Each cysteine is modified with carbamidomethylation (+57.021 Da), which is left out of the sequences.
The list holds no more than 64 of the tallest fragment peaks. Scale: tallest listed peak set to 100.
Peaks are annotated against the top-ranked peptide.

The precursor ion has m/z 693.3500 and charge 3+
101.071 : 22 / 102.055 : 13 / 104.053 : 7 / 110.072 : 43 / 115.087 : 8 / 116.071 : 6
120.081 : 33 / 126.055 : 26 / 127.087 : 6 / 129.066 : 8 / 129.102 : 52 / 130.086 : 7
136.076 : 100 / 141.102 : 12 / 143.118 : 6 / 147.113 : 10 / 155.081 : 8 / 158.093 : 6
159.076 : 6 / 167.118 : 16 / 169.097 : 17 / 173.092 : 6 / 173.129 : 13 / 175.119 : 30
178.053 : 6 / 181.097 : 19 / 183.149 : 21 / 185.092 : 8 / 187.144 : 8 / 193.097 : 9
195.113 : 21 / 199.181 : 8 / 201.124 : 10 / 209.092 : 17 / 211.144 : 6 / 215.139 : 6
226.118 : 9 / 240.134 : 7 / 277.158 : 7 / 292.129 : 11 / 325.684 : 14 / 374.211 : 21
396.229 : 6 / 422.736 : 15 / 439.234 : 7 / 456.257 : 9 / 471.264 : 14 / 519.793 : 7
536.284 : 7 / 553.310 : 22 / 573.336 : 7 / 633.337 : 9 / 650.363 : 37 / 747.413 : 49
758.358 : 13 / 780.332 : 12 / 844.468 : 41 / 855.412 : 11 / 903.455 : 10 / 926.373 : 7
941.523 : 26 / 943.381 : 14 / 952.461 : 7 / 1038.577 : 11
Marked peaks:
| m/z | ion |
|---|---|
| 175.119 | y(1) |
| 456.257 | y(4) |
| 553.310 | y(5) |
| 277.158 | y(5)++ |
| 650.363 | y(6) |
| 325.684 | y(6)++ |
| 747.413 | y(7) |
| 374.211 | y(7)++ |
| 844.468 | y(8) |
| 422.736 | y(8)++ |
| 941.523 | y(9) |
| 471.264 | y(9)++ |
| 1038.577 | y(10) |
| 519.793 | y(10)++ |
| 780.332 | b(7) |
| 158.093 | y(1)-NH3 |
| 439.234 | y(4)-NH3 |
| 536.284 | y(5)-NH3 |
| 633.337 | y(6)-NH3 |
| 926.373 | b(8)-NH3 |
| 155.081 | TA-H2O internal |
| 167.118 | PP-CO internal |
| 173.092 | TA internal |
| 185.092 | PS internal |
| 195.113 | PP internal |
| 292.129 | YQ internal |
| 101.071 | imm(Q) |
| 104.053 | imm(M) |
| 136.076 | imm(Y) |
Sequences that fit:
- MGQTAYQYPPPPPPPPPSR (prob. 90%)
Elemental formula: C96H140N24O26S; Calculated mass: 2077.0091 Da; Explained intensity: 54%; Protein's organism: Homo sapiens; Order taken from the database: M1-Q7, Y8-P9, P16-S18

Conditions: Species of origin: Homo sapiens. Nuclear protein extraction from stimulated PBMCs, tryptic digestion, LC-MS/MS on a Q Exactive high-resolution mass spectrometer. Experimental condition: material: peripheral blood mononuclear cells; treatment: inflammatory stimulation; extract: nuclear proteins; method: Q Exactive LC-MS/MS. The fragmentation method was HCD.